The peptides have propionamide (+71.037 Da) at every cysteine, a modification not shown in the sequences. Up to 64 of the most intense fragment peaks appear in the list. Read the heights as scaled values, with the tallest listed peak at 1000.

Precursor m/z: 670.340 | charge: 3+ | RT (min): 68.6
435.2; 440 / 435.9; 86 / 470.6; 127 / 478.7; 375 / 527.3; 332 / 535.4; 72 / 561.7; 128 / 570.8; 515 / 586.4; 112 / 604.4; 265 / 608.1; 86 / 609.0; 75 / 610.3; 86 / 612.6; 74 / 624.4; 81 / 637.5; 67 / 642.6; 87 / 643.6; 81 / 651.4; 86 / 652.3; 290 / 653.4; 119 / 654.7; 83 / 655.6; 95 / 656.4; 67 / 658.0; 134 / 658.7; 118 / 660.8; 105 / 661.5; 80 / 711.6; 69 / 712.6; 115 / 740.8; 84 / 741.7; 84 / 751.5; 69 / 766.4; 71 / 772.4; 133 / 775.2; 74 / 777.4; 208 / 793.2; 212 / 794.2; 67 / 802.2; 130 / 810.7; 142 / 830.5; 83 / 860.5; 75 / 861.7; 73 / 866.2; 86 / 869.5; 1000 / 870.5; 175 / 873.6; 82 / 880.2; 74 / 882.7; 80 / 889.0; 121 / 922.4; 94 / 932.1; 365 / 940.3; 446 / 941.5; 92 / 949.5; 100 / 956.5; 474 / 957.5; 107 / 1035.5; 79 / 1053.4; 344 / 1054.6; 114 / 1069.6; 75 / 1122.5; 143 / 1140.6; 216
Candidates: {"MTGVADFAFISPVSPQDVK": 0.99}
Elemental formula: C91H141N21O28S
Calculated monoisotopic mass: 2007.9976 Da
Share of listed intensity explained: 63%
Backbone bonds with an ion: 10 of 18
Peak labels:
y8²⁺ 435.2
y9²⁺ 478.7
b10²⁺ 527.3
y10²⁺ 535.4
b11²⁺ 570.8
y5 586.4
b12-H2O²⁺ 610.3
b14²⁺ 712.6
y14-H2O²⁺ 766.4
y7 772.4
b8 793.2
b8 13C 794.2
y16²⁺ 860.5
y8 869.5
y8 13C 870.5
b17-H2O²⁺ 873.6
y17-H2O²⁺ 880.2
b17²⁺ 882.7
y17²⁺ 889.0
b18²⁺ 932.1
b9 940.3
b9 13C 941.5
y9 956.5
y9 13C 957.5
b10-H2O 1035.5
b10 1053.4
b10 13C 1054.6
y10 1069.6
b11 1140.6

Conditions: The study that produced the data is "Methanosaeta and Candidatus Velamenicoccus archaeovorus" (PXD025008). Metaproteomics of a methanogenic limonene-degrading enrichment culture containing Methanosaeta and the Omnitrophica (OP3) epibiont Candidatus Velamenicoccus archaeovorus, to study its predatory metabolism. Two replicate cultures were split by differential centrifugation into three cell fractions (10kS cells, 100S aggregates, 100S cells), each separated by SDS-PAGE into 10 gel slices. Recorded for this sample: run type: fraction series; organism: Methanosaeta and Candidatus Velamenicoccus archaeovorus (enrichment culture); material: cells; medium: methanogenic medium with limonene as carbon source; fraction: gel slice 02. Digestion protease: trypsin. Recorded with CID fragmentation (instrument: LTQ Orbitrap Velos). MS2 resolution: low (0.5 m/z tolerance).